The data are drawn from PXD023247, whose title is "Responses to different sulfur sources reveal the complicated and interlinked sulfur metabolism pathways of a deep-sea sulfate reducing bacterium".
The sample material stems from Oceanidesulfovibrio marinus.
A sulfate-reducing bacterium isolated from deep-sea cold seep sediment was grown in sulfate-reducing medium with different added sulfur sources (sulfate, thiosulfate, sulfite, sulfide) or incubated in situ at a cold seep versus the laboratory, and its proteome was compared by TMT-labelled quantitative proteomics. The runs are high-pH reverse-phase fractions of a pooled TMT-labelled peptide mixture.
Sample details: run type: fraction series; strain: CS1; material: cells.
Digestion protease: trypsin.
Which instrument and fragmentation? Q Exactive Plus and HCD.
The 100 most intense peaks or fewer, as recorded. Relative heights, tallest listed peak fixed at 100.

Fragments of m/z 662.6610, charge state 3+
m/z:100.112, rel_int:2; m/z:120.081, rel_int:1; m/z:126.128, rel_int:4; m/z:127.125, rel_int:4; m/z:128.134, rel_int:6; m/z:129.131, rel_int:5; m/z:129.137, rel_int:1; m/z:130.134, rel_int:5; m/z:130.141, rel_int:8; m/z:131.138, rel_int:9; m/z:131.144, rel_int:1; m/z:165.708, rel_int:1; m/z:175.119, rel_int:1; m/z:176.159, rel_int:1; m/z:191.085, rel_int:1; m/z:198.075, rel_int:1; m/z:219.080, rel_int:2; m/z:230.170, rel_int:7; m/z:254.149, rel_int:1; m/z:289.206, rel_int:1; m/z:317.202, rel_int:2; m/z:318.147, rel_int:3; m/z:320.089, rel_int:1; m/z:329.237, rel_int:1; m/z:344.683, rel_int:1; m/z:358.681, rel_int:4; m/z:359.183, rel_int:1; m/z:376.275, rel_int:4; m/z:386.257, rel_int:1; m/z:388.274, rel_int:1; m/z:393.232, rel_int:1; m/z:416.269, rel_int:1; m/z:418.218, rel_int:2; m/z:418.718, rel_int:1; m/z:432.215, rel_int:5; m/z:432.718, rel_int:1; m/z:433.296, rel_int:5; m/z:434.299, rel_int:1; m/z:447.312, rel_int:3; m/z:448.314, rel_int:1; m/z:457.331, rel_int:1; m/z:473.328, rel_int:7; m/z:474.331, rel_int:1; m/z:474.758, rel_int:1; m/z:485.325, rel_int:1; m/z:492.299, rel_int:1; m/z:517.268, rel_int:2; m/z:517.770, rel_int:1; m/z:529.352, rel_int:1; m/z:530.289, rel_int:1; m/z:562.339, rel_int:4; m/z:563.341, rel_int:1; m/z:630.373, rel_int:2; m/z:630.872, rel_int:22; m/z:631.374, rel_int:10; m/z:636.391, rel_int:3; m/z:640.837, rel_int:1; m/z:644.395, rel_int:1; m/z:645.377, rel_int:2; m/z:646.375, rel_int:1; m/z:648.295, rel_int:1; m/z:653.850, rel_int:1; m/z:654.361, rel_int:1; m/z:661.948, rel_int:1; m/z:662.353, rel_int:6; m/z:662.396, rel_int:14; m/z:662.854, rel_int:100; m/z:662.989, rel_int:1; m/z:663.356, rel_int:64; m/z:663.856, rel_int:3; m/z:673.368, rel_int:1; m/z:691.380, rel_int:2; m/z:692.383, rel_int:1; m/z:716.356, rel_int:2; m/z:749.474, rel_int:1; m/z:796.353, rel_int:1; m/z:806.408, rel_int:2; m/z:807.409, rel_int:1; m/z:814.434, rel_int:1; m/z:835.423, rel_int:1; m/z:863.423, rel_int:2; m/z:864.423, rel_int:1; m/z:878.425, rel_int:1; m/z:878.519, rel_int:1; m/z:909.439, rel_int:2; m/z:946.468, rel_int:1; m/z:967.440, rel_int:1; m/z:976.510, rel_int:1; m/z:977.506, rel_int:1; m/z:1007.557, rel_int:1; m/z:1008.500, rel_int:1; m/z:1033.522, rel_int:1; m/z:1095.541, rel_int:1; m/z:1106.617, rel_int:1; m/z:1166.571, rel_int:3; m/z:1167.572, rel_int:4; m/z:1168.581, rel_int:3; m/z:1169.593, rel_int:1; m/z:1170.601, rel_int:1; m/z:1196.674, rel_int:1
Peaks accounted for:
- reporter ion, 131.138
- reporter ion, 130.141
- cleaved tag, 230.170
- reporter ion, 128.134
- reporter ion, 129.131
- y2, 433.296
- b5 2+, 432.215
- reporter ion, 130.134
- reporter ion, 126.128
- reporter ion, 127.125
- y3, 562.339
- y1, 376.275
- b4 2+, 358.681
- LGM[Oxidation] internal, 318.147
- b7 2+, 517.268
- y5, 806.408
- y4, 691.380
- b4, 716.356
- b5, 863.423
- b5 2+ isotope, 432.718
- y2-NH3, 416.269
- b7 2+ isotope, 517.770
- b9 2+, 648.295
- y7-CH4SO, 946.468
- Imm-F, 120.081
- b4 2+ isotope, 359.183
- b1, 393.232
- b6, 976.510
- y2 isotope, 434.299
- b2, 530.289
- b5 isotope, 864.423
- reporter ion, 129.137
- b7, 1033.522
- y3 isotope, 563.341
- GM[Oxidation]D internal, 320.089
- y4-H2O, 673.368
- a5, 835.423
- b6 isotope, 977.506
- reporter ion, 131.144
- y5 isotope, 807.409
- y4 isotope, 692.383
Assignment: [TMT6plex]-YHGEFLGM[Oxidation]DEEGK[TMT6plex] (confidence 0.99)
Calculated monoisotopic mass: 1984.9606 Da
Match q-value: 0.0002
Taxon: Oceanidesulfovibrio marinus
Stretches of unproven order: G3-E4